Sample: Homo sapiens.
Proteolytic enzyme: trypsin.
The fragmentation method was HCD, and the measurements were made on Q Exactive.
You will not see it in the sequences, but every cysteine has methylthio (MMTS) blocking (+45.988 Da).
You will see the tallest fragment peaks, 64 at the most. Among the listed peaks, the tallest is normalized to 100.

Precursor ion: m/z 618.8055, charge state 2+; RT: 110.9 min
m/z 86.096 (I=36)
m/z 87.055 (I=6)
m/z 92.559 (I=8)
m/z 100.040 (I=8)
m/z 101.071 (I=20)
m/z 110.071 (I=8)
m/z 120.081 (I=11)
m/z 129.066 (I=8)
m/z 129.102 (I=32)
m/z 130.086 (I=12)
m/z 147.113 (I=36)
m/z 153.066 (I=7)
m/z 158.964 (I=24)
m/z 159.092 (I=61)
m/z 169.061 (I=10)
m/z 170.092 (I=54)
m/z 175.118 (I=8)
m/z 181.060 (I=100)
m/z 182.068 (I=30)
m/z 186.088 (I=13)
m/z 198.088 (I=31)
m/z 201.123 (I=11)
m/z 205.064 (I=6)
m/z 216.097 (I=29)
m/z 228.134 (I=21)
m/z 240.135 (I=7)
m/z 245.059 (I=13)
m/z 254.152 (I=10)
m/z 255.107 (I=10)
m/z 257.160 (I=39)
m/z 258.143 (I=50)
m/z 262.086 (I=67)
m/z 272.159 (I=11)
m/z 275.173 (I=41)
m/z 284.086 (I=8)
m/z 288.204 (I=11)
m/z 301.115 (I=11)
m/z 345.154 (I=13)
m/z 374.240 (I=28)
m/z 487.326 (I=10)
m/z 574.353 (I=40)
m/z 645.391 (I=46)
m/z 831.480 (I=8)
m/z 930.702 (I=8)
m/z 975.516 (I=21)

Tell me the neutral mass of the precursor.
Take the m/z, subtract 1.00728, multiply what remains by 2, and you get 1235.596 Da.

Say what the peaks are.
147.113 y1; 275.173 y2; 374.240 y3; 487.326 y4; 574.353 y5; 645.391 y6; 831.480 y7; 975.516 y9; 262.086 b2; 129.102 y1-18; 130.086 y1-17; 257.160 y2-18; 258.143 y2-17; 198.088 b2-64; 245.059 b2-17; 255.107 b3-64; 87.055 a1; 201.123 SL internal; 205.064 M[Oxidation]G internal; 228.134 VQ internal; 254.152 ASL-18 internal; 272.159 ASL internal; 345.154 SWA internal; 86.096 imm(L/I); 101.071 imm(Q); 159.092 imm(W)

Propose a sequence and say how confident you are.
NM[Oxidation]GSWASLVQK, confident, 99%

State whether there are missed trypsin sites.
None.

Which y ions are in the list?
y1, y2, y3, y4, y5, y6, y7 and y9.